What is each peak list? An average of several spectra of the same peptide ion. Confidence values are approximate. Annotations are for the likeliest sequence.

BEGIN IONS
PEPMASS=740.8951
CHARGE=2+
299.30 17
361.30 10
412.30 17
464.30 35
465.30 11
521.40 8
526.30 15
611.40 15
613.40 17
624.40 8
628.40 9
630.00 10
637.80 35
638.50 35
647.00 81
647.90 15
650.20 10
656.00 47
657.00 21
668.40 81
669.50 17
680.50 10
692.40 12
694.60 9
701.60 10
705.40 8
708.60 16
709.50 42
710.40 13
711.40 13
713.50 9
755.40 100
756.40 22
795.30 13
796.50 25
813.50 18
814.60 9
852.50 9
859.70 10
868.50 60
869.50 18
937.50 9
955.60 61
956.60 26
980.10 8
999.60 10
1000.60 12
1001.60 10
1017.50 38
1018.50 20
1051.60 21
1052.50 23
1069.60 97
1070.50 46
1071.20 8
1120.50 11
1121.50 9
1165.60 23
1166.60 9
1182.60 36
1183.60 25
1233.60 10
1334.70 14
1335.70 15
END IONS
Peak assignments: [(361.30, "y3"), (464.30, "y4"), (611.40, "y5"), (668.40, "y6"), (755.40, "y7"), (868.50, "y8"), (955.60, "y9"), (1069.60, "y10"), (1182.60, "y11"), (656.00, "y12^2"), (705.40, "y13^2"), (299.30, "b3"), (412.30, "b4"), (526.30, "b5"), (613.40, "b6"), (813.50, "b8"), (1017.50, "b10"), (1120.50, "b11"), (1233.60, "b12"), (1334.70, "b13"), (937.50, "y9-18"), (1051.60, "y10-18"), (1052.50, "y10-17"), (1165.60, "y11-17"), (796.50, "b8-17"), (852.50, "b9-18"), (999.60, "b10-18"), (1000.60, "b10-17"), (465.30, "y4 isotope"), (669.50, "y6 isotope"), (756.40, "y7 isotope"), (814.60, "b8 isotope"), (869.50, "y8 isotope"), (956.60, "y9 isotope"), (1018.50, "b10 isotope"), (1070.50, "y10 isotope"), (1121.50, "b11 isotope"), (1166.60, "y11-17 isotope"), (1183.60, "y11 isotope")]
Interpretation: AVQLNSLSGFCLTK - 99%
Modifications: none
Formula: C65H109N17O20S
Bonds covered: 13 of 13
Organism: Escherichia coli
Stretches of unproven order: none

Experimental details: Material from Escherichia coli was analysed. Fragment ions were generated by CID. Expect fragment mass errors of up to 0.5 m/z.